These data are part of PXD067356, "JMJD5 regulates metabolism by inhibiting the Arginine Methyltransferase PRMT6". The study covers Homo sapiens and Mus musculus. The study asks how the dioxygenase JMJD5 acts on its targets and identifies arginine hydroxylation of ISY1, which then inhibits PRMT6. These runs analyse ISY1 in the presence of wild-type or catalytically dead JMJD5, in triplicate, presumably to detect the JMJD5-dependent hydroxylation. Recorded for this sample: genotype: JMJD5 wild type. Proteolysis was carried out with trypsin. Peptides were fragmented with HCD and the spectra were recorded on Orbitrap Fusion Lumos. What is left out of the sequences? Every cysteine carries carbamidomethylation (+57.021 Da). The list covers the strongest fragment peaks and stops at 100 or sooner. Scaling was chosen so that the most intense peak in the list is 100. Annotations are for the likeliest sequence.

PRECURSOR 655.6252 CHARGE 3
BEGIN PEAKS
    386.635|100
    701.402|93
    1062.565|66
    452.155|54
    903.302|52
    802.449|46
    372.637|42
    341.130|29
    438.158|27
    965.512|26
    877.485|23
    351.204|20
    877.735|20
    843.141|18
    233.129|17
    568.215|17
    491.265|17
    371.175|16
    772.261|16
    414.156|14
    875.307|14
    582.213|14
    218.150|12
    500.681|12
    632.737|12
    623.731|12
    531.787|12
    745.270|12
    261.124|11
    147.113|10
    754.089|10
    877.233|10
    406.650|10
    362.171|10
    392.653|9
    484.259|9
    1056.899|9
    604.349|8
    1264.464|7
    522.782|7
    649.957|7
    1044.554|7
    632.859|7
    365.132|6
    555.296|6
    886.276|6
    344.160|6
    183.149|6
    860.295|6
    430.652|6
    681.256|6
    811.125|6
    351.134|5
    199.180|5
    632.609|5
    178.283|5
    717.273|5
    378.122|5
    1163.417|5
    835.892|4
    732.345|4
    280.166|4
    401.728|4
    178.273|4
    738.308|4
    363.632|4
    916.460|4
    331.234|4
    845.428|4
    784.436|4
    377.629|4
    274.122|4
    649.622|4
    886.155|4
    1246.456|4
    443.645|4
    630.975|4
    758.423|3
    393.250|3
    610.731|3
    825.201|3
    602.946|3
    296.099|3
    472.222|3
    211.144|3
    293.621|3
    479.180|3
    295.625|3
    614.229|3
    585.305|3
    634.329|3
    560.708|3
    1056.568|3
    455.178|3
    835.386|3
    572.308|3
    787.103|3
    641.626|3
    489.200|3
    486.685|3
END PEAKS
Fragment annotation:
147.113: y1
218.150: y2
331.234: y3
491.265: y4
604.349: y5
701.402: y6
351.204: y6++
802.449: y7
401.728: y7++
965.512: y8
1062.565: y9
531.787: y9++
835.386: y13++
602.946: y14+++
296.099: b2
772.261: b5
386.635: b5++
903.302: b6
452.155: b6++
500.681: b7++
1163.417: b8
582.213: b8++
1264.464: b9
632.737: b9++
784.436: y7-H2O
1044.554: y9-H2O
522.782: y9-H2O++
377.629: b5-H2O++
378.122: b5-NH3++
886.276: b6-NH3
443.645: b6-NH3++
1246.456: b9-H2O
623.731: b9-H2O++
875.307: a6
649.622: precursor-H2O+++
183.149: int PI-CO
211.144: int PI
233.129: int PY-CO
261.124: int PY
274.122: int IC
344.160: int PYT-H2O
362.171: int PYT
371.175: int PIC
472.222: int TPIC
484.259: int PICI
555.296: int PICIA
572.308: int PYTPI
614.229: int HRCC
649.957: precursor-H2O+++ M+1
835.892: y13++ M+1
Likeliest peptide: (carb)-DHRCCMPYTPICIAK (prob. 70%) or something else (prob. 30%)